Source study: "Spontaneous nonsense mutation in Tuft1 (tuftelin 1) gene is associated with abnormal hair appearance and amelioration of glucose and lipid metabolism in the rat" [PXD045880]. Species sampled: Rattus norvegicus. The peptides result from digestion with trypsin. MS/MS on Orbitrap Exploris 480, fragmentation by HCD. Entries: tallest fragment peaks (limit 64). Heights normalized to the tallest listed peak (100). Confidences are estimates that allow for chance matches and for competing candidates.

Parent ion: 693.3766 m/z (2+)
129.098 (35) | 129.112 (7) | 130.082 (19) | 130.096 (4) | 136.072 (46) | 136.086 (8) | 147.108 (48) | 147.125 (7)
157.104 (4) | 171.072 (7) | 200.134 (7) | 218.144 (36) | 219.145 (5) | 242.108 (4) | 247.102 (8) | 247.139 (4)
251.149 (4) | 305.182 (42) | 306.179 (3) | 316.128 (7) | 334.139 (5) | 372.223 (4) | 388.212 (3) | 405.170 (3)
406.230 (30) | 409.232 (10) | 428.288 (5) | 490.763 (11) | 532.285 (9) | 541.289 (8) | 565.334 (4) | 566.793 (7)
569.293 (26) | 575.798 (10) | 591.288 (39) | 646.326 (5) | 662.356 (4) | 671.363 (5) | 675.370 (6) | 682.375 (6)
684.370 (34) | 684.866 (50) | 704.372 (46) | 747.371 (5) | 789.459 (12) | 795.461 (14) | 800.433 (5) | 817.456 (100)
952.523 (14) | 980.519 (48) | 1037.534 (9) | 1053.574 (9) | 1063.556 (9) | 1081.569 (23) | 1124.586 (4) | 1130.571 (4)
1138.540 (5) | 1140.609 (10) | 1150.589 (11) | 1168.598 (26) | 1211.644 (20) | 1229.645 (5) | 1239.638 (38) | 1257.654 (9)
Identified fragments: 305.182 [y(3) +SAK], 406.230 [y(4) +T], 569.293 [y(5) +Y], 682.375 [y(6) +I], 795.461 [y(7) +I], 1130.571 [y(10) +YGD], 1229.645 [y(11) +V], 591.288 [b(5)], 704.372 [b(6) +I], 817.456 [b(7) +I], 409.232 [b(7)++], 980.519 [b(8) +Y], 490.763 [b(8)++], 1081.569 [b(9) +T], 541.289 [b(9)++], 1168.598 [b(10) +S], 1239.638 [b(11) +A], 800.433 [b(7)-NH3], 1063.556 [b(9)-H2O], 532.285 [b(9)-H2O++], 1150.589 [b(10)-H2O], 575.798 [b(10)-H2O++], 129.112 [a(1)], 789.459 [a(7)], 952.523 [a(8)], 1053.574 [a(9)], 1140.609 [a(10)], 1211.644 [a(11)], 684.370 [precursor-H2O++], 684.866 [precursor-NH3++]
First choice: RVYGDIIYTSAK (confidence 99%)
Molecular formula: C63H100N16O19
Calculated mass: 1384.7351 Da
Matched intensity: 66%
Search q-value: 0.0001